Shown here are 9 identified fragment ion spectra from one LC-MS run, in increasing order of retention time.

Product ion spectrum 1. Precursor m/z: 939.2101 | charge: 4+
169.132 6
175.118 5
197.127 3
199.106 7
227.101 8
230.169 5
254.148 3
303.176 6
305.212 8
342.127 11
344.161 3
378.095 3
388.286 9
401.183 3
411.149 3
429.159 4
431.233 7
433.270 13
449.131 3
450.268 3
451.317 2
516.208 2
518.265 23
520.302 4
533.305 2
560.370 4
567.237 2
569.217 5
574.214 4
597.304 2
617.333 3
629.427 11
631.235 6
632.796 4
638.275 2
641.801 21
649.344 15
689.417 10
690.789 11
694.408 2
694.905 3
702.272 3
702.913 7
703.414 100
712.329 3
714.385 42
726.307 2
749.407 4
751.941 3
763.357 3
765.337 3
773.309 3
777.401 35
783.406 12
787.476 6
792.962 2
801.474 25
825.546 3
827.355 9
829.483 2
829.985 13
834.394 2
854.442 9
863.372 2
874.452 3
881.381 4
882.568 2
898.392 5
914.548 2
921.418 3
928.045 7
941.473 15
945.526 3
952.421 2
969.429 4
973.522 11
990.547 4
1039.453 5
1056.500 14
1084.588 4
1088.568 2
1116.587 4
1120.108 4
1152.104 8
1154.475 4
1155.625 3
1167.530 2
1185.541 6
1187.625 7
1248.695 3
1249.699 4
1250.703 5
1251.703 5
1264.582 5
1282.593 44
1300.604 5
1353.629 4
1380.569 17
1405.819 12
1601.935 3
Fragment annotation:
mz,ion
703.414,b7++
1282.593,y12-H3PO4+
714.385,y6+
777.401,b4+
801.474,b9++
518.265,y4+
641.801,y12-H3PO4++
1380.569,y12+
941.473,y9-H3PO4+
649.344,b3+
1056.500,y10-H3PO4+
829.985,b10++
433.270,b1+
1405.819,b7+
783.406,y7-H3PO4+
973.522,b6+
342.127,internal-PED
629.427,internal-PVK[TMTpro]
690.789,y12++
854.442,y8-H3PO4+
227.101,internal-PE
305.212,intact tag
1152.104,b16++
1187.625,b17++
199.106,internal-PE-CO
928.045,b12++
431.233,y3+
1185.541,y11-H3PO4+
169.132,internal-PV-CO
303.176,y2+
175.118,y1+
1039.453,y9+
881.381,y7+
1154.475,y10+
1116.587,b15++
574.214,internal-PVM[Oxidation]DD
429.159,internal-PEDS
749.407,a4+
520.302,b2+
1353.629,y13-H3PO4+
450.268,internal-PVGPV
694.905,b7-NH3++
1601.935,b9+
945.526,a6+
401.183,internal-GPVM[Oxidation]
751.941,b8++
449.131,internal-M[Oxidation]DDA
254.148,internal-PVG
825.546,internal-PVK[TMTpro]PV
197.127,internal-PV
617.333,y5+
344.161,internal-PVM[Oxidation]
378.095,internal-M[Oxidation]DD
874.452,b5+
952.421,y8+
882.568,internal-PVK[TMTpro]PVG
863.372,y7-H2O+
726.307,y13++
597.304,internal-PVGPVM[Oxidation]
694.408,b7-H2O++
792.962,b9-NH3++
Top hit: [TMTpro]-QSEQPVK[TMTpro]PVGPVM[Oxidation]DDAAPEDSAS[Phospho]PVSQQR 99%
Calculated mass: 3752.8214 Da
Explained intensity: 80%

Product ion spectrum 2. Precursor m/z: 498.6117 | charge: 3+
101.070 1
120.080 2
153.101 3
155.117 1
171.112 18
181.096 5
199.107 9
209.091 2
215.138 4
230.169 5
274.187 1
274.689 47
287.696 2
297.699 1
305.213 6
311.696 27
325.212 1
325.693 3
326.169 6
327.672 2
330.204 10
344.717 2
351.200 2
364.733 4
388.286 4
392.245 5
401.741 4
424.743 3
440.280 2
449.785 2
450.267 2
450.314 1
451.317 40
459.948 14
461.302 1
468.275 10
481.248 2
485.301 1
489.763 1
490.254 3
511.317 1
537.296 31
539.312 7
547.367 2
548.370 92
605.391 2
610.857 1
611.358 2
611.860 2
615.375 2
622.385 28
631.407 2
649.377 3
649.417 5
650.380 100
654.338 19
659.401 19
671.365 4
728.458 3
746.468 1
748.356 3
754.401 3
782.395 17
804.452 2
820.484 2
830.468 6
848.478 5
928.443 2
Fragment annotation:
mz,ion
650.380,b3-H3PO4+
548.370,y2+
274.689,y2++
451.317,y1+
537.296,b2-H3PO4+
171.112,internal-PT-CO
468.275,b1+
199.107,internal-PT
305.213,intact tag
848.478,b5-H3PO4+
181.096,internal-PT-H2O
649.417,y3+
364.733,y4-H2O++
728.458,y4-H2O+
748.356,b3+
440.280,a1+
928.443,b5-H2O+
631.407,y3-H2O+
746.468,y4+
325.212,y3++
Top hit: [TMTpro]-YS[Phospho]LPTPK[TMTpro] 99%
Calculated mass: 1492.8188 Da
Explained intensity: 62%

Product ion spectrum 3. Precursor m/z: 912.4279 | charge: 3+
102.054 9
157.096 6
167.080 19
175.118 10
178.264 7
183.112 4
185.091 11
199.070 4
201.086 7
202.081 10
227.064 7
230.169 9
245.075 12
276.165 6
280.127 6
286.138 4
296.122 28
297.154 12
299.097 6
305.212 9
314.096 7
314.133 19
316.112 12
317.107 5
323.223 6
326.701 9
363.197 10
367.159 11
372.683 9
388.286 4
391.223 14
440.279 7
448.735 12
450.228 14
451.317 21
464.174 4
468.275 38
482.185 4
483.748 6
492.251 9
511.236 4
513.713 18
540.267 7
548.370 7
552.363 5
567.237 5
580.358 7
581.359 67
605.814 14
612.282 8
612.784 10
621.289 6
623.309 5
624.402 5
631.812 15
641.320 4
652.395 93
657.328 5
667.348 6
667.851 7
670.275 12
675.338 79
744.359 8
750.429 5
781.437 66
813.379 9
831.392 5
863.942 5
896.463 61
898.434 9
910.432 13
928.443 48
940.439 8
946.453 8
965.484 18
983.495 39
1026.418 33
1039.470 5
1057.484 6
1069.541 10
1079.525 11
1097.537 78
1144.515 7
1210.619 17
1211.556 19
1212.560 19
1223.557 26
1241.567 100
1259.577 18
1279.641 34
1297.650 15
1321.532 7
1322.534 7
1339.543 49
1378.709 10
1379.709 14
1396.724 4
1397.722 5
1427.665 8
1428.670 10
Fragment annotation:
mz,ion
1241.567,y12-H3PO4+
652.395,b3+
675.338,y6+
1097.537,b7+
581.359,b2+
781.437,b4+
896.463,b5+
1339.543,y12+
928.443,y9-H3PO4+
983.495,b6+
468.275,b1+
1279.641,b9-H2O+
1026.418,y9+
296.122,internal-PSE-H2O
314.133,internal-PSE
167.080,internal-PS-H2O
965.484,b6-H2O+
513.713,y9++
1210.619,b8+
1297.650,b9+
450.228,y4+
1379.709,b10-H2O+ isotope
316.112,internal-AED
245.075,internal-ED
670.275,y12++
185.091,internal-PS
1079.525,b7-H2O+
175.118,y1+
202.081,internal-SN
1428.670,y14-H3PO4+ isotope
1069.541,a7+
1378.709,b10-H2O+
363.197,y3+
102.054,imm(E)
372.683,y7-H3PO4++
305.212,intact tag
1427.665,y14-H3PO4+
744.359,y7-H3PO4+
1322.534,y12-H2O+ isotope
201.086,internal-AE
440.279,a1+
1144.515,y11-H3PO4+
1321.532,y12-H2O+
227.064,internal-ED-H2O
1057.484,y10-H3PO4+
621.289,y12-H3PO4++
157.096,internal-PS-CO
299.097,internal-DSN-H2O
276.165,y2+
1397.722,b10+ isotope
831.392,y8-H3PO4+
317.107,internal-DSN
657.328,y6-H2O+
624.402,a3+
1396.724,b10+
Top hit: [TMTpro]-YLAEDSNISVPSEPSS[Phospho]PQSSTR 98%
Calculated mass: 2734.2659 Da
Explained intensity: 75%

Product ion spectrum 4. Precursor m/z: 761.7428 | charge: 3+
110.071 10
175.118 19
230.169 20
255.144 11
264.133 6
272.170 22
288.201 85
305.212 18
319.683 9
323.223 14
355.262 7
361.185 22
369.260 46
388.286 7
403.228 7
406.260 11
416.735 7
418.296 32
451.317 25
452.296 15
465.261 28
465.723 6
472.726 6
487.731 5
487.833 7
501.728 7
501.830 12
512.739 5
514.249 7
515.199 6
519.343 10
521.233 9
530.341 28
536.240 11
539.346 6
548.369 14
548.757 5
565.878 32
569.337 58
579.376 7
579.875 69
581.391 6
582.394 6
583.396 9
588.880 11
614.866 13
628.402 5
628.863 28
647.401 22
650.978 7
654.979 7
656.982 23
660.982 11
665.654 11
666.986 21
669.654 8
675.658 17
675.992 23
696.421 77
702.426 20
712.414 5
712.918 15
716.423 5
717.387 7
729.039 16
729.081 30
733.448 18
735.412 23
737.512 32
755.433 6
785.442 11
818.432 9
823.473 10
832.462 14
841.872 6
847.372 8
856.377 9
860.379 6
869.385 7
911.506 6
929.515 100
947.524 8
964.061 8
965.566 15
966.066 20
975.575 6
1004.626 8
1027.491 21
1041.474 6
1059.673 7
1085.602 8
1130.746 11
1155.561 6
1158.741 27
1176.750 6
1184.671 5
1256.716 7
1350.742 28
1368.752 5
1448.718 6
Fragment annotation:
mz,ion
929.515,y9-H3PO4+
579.875,b6-H3PO4++
569.337,y5+
369.260,b1++
737.512,b1+
729.081,precursor-H3PO4+++
530.341,b5-H3PO4++
628.863,b6++
465.261,y9-H3PO4++
1158.741,b6-H3PO4+
735.412,y7-H3PO4+
272.170,y2+
1027.491,y9+
175.118,y1+
305.212,intact tag
452.296,b3-H3PO4++
832.462,y8-H3PO4+
501.830,b4-H3PO4++
255.144,y2-NH3+
319.683,y6-H3PO4++
1085.602,y11-H3PO4+
1256.716,b6+
514.249,y9++
416.735,y8-H3PO4++
1059.673,b5-H3PO4+
465.723,y8++
1448.718,y14-H3PO4+
1184.671,y12-H3PO4+
628.402,b7-H3PO4++
Top hit: [TMTpro]-K[TMTpro]PS[Phospho]VGVPPPS[Phospho]PSLPR 99%
Calculated mass: 2282.2086 Da
Explained intensity: 41%

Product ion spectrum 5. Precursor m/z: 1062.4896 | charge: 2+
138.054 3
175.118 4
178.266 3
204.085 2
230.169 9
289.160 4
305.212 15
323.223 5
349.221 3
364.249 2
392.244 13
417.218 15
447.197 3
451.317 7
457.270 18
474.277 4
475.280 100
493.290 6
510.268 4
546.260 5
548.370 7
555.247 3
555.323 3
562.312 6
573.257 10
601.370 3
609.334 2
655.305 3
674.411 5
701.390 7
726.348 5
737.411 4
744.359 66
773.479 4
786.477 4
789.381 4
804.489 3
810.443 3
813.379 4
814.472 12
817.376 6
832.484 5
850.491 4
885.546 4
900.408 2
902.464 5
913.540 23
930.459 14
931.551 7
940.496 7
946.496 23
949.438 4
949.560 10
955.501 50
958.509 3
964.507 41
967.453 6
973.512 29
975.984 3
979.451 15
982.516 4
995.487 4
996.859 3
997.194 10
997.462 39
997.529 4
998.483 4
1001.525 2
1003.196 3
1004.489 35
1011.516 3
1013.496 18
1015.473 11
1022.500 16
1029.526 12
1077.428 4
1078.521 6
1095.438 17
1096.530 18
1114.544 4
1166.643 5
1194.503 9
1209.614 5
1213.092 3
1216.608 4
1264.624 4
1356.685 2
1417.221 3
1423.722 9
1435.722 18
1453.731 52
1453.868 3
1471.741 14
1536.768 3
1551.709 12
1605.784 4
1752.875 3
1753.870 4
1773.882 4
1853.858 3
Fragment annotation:
mz,ion
475.280,b2-H3PO4+
744.359,y7+
1453.731,y14-H3PO4+
997.462,y10-H3PO4+
1096.530,y11-H3PO4+
1013.496,precursor-H3PO4++
1095.438,y10+
417.218,y4+
305.212,intact tag
930.459,b5+
392.244,b1+
1029.526,b6+
1551.709,y14+
573.257,b2+
1194.503,y11+
931.551,b6-H3PO4+
817.376,b4+
726.348,y7-H2O+
1209.614,y12-H3PO4+
902.464,a5+
546.260,y5+
832.484,b5-H3PO4+
289.160,y3+
789.381,a4+
813.379,y8-H3PO4+
1077.428,y10-H2O+
175.118,y1+
555.247,b2-H2O+
1011.516,b6-H2O+
364.249,a1+
900.408,y9-H3PO4+
1356.685,y13-H3PO4+
Top hit: [TMTpro]-ST[Phospho]PFIVPSS[Phospho]PTEQGGR 98%
Calculated mass: 2122.9662 Da
Explained intensity: 47%

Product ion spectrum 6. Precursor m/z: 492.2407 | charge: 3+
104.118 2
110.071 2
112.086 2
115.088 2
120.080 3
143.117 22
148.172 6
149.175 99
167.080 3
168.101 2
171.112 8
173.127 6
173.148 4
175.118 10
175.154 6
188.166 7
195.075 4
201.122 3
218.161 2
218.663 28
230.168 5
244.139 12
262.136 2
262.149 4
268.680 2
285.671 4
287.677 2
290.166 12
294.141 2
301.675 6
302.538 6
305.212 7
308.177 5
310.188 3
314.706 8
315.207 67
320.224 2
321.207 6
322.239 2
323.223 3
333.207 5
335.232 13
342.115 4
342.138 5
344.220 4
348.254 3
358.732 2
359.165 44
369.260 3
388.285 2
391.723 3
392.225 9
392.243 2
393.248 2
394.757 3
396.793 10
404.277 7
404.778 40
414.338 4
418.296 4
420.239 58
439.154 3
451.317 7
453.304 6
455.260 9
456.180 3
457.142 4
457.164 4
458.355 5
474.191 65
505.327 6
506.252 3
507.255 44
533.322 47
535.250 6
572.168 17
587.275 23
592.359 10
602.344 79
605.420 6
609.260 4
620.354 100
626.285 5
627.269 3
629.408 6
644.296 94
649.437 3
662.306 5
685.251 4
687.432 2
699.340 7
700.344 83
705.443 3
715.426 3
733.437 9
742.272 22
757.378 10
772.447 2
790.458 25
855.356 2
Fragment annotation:
mz,ion
620.354,b3+
644.296,y6-H3PO4+
602.344,b3-H2O+
474.191,y4-H3PO4+
420.239,b1+
533.322,b2+
359.165,y3-H3PO4+
790.458,b5+
587.275,y5-H3PO4+
742.272,y6+
143.117,internal-LG-CO
572.168,y4+
244.139,y2-H3PO4+
175.118,y1+
592.359,a3+
757.378,y7-H3PO4+
733.437,b4+
171.112,internal-LG
305.212,intact tag
173.127,internal-LS-CO
505.327,a2+
685.251,y5+
457.142,y3+
342.115,y2+
705.443,a4+
715.426,b4-H2O+
201.122,internal-LS
294.141,y5-H3PO4++
855.356,y7+
112.086,imm(R-NH3)
772.447,b5-H2O+
392.243,a1+
Top hit: [TMTpro]-DLSLGLDDS[Phospho]R 99%
Calculated mass: 1473.7037 Da
Explained intensity: 52%

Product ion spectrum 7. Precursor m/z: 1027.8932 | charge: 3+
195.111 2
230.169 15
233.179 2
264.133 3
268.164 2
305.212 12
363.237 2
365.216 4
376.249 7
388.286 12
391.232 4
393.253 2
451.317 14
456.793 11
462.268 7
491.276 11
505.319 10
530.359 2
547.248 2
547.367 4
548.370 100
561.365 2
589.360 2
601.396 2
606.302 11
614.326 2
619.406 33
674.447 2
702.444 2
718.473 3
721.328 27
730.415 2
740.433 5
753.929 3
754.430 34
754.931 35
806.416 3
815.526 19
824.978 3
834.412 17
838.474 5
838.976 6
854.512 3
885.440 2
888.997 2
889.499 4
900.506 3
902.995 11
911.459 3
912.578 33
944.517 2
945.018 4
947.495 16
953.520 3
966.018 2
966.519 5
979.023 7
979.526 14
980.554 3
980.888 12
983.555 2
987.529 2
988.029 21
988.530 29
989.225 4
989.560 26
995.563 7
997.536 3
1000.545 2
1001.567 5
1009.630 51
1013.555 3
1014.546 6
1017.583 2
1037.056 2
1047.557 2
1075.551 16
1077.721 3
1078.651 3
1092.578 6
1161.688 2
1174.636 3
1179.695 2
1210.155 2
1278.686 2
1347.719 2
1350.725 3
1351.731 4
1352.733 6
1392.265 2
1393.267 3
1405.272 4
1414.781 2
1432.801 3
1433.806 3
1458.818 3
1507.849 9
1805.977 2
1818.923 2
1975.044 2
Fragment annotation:
mz,ion
548.370,y2+
1009.630,y7+
754.931,b8++ isotope
754.430,b8++
619.406,y3+
912.578,y6+
988.530,b13-H3PO4++ isotope
721.328,b4+
988.029,b13-H3PO4++
815.526,y5+
834.412,b5+
947.495,b6+
1075.551,b7+
451.317,y1+
305.212,intact tag
491.276,b2+
902.995,b11++
606.302,b3+
456.793,y6++
505.319,y7++
1507.849,b8+
462.268,internal-PPPVA
376.249,b1+
838.976,b10++ isotope
838.474,b10++
365.216,internal-PPVA
391.232,internal-PPPV
1078.651,y8-H3PO4+
953.520,b12++
806.416,a5+
718.473,y4+
195.111,internal-PP
1975.044,b13-H3PO4+
530.359,y2-H2O+
561.365,internal-QK[TMTpro]
601.396,y3-H2O+
1047.557,a7+
674.447,internal-IQK[TMTpro]
268.164,internal-PVA
1179.695,y9-H3PO4+
944.517,b12-H2O++
Top hit: [TMTpro]-ADDDIIQK[TMTpro]PAETS[Phospho]PPPVAPK[TMTpro] 95%; alternatively [TMTpro]-ADDDIIQK[TMTpro]PAET[Phospho]SPPPVAPK[TMTpro] 5%
The site of the modification is ambiguous.
Calculated mass: 3080.6617 Da
Explained intensity: 70%

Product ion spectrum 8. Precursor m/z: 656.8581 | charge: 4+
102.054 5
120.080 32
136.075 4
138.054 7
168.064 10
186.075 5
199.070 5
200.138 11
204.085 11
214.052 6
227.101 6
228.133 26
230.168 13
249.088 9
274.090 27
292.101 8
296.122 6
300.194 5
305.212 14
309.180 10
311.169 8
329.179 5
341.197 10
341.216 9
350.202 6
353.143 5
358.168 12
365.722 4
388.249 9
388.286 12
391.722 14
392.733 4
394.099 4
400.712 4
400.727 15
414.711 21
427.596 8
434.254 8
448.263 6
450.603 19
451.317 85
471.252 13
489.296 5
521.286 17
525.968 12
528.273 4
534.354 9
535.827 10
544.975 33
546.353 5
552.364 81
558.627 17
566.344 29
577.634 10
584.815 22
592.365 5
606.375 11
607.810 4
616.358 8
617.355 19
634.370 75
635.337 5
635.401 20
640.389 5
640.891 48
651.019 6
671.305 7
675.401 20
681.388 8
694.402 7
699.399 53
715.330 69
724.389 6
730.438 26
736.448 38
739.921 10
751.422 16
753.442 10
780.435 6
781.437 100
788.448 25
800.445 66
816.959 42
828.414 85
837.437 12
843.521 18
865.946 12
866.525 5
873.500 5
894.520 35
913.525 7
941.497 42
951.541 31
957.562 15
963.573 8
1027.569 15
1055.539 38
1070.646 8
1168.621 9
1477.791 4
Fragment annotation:
mz,ion
781.437,b4+
451.317,y1+
634.370,b3+
640.891,y6++
816.959,y10-H3PO4++
894.520,b5+
120.080,imm(F)
951.541,b6+
566.344,y2+
788.448,y9-H3PO4++
675.401,y7-H3PO4++
558.627,y9+++
521.286,b2+
751.422,y4+
305.212,intact tag
837.437,y9++
865.946,y10++
606.375,a3+
753.442,a4+
739.921,y8-H3PO4++
577.634,y10+++
427.596,y6+++
434.254,b1+
616.358,b3-H2O+
694.402,y3+
724.389,y7++
873.500,y11-H3PO4++
592.365,y5++
102.054,imm(E)
866.525,a5+
394.099,internal-PES[Phospho]
Top hit: [TMTpro]-ESLFLGPES[Phospho]PK[TMTpro]GQDK[TMTpro] 99%
Calculated mass: 2623.4080 Da
Explained intensity: 39%

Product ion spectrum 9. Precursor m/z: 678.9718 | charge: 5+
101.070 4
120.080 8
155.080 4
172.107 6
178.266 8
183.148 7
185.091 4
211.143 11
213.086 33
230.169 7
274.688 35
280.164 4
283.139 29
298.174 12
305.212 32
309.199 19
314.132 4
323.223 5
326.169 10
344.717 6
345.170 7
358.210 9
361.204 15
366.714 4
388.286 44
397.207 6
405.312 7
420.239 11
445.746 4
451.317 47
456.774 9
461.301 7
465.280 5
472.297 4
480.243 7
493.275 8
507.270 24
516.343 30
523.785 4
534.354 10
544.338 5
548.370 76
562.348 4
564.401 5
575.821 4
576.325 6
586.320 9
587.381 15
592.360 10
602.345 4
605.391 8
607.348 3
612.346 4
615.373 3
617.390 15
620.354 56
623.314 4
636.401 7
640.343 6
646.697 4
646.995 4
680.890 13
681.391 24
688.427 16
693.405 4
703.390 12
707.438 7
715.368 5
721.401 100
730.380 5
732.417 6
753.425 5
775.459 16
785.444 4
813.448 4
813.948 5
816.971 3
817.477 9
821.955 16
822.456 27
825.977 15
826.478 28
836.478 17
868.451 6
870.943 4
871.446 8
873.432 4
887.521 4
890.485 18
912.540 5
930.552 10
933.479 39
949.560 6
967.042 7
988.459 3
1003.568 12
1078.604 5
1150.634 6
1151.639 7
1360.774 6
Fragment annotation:
mz,ion
721.401,b4+
548.370,y2+
620.354,b3+
451.317,y1+
933.479,b6+
274.688,y2++
213.086,internal-PD
305.212,intact tag
516.343,internal-TK[TMTpro]-H2O
283.139,internal-PGQ
826.478,b10++ isotope
822.456,y13-H3PO4++ isotope
507.270,b2+
309.199,y3-H3PO4++
890.485,y6-H3PO4+
688.427,y4-H3PO4+
775.459,y5-H3PO4+
821.955,y13-H3PO4++
825.977,b10++
617.390,y3-H3PO4+
587.381,internal-K[TMTpro]PG
680.890,y10-H3PO4++
703.390,b4-H2O+
1003.568,y7-H3PO4+
420.239,b1+
211.143,internal-PL
592.360,a3+
326.169,internal-PDI
930.552,internal-PDIATK[TMTpro]
534.354,internal-TK[TMTpro]
586.320,internal-PLFLD
358.210,internal-PLF
120.080,imm(F)
493.275,internal-PGQPL
605.391,internal-ATK[TMTpro]
871.446,y13++ isotope
967.042,b13++
1151.639,y8-H3PO4+ isotope
183.148,internal-PL-CO
344.717,y4-H3PO4++
397.207,internal-PDIA
1150.634,y8-H3PO4+
640.343,internal-PGQPLF
576.325,y8-H3PO4++ isotope
1360.774,y10-H3PO4+
715.368,y3+
575.821,y8-H3PO4++
870.943,y13++
314.132,internal-TPD
445.746,y6-H3PO4++
185.091,internal-PD-CO
101.070,imm(Q)
873.432,y5+
155.080,internal-PG
602.345,b3-H2O+
693.405,a4+
988.459,y6+
816.971,b10-H2O++
Top hit: [TMTpro]-DSITPDIATK[TMTpro]PGQPLFLDSAS[Phospho]PK[TMTpro] 99%
Calculated mass: 3389.8305 Da
Explained intensity: 75%

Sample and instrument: Phosphoproteomics runs (pSer/pThr/pTyr) of TMT-labelled multiplexed samples, acquired in several TMT batches, each fractionated before LC-MS. Recorded for this sample: fraction: 5. Enzymatic digestion was performed using trypsin. The peptide ions were fragmented by HCD.